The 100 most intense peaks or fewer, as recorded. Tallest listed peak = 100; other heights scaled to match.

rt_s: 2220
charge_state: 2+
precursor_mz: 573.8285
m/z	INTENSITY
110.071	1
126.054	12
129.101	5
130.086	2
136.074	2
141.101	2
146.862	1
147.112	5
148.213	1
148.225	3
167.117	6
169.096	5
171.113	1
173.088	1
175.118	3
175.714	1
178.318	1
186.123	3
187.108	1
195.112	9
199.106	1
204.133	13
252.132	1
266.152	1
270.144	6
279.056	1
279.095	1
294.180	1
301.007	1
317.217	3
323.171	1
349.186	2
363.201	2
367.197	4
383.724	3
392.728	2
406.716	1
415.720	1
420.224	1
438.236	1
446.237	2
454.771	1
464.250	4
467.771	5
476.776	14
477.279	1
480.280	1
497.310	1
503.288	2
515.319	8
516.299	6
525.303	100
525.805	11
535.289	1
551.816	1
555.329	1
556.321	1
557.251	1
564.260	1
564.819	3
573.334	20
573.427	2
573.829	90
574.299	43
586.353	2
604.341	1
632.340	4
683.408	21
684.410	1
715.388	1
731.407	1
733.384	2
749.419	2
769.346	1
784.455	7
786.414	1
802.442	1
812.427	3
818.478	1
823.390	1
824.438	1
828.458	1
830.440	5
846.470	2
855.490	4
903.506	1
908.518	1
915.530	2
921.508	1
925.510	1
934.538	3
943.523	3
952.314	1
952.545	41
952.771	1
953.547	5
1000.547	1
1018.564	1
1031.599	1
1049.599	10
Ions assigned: 129.10 (y1-H2O+) | 130.09 (y1-NH3+) | 141.10 (int. PA-CO) | 147.11 (y1+) | 167.12 (a2+) | 169.10 (int. PA) | 171.11 (int. IG) | 186.12 (y2-H2O+) | 187.11 (y2-NH3+) | 195.11 (b2+) | 199.11 (int. TP) | 204.13 (y2+) | 252.13 (int. PAT-H2O) | 266.15 (int. PPA) | 270.14 (int. PAT) | 317.22 (y3+) | 363.20 (b4+) | 367.20 (int. PPAT) | 383.72 (y8-H2O++) | 392.73 (y8++) | 438.24 (int. PATPA) | 446.24 (b5-H2O+) | 464.25 (b5+) | 467.77 (y10-H2O++) | 476.78 (y10++) | 477.28 (y10++ 13C) | 480.28 (int. PAPTI) | 497.31 (y5-H2O+) | 515.32 (y5+) | 516.30 (y11-H2O++) | 525.30 (y11++) | 525.81 (y11++ 13C) | 535.29 (int. PPATPA) | 564.82 (parent-H2O++) | 573.83 (parent++) | 586.35 (y6+) | 604.34 (a7+) | 632.34 (b7+) | 683.41 (y7+) | 684.41 (y7+ 13C) | 784.46 (y8+) | 802.44 (a9+) | 812.43 (b9-H2O+) | 830.44 (b9+) | 855.49 (y9+) | 915.53 (a10+) | 925.51 (b10-H2O+) | 934.54 (y10-H2O+) | 943.52 (b10+) | 952.55 (y10+) | 953.55 (y10+ 13C) | 1000.55 (b11+) | 1049.60 (y11+)
Assignment: PPPATPAPTIGK
Confidence: 99%
Could also be: none
Mods: none
Monoisotopic mass: 1145.6445 Da
Bond coverage: 10 of 11
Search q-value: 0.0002
Measured neutral mass: 1145.642 Da
Specificity: one end was not made by the enzyme

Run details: The study covers Yarrowia lipolytica and Rhodotorula toruloides. Conditions of this sample: strain: IFO0880; material: cells; method: label-free data-dependent acquisition, Orbitrap Fusion Lumos. Proteolysis was carried out with trypsin. Fragmentation | HCD.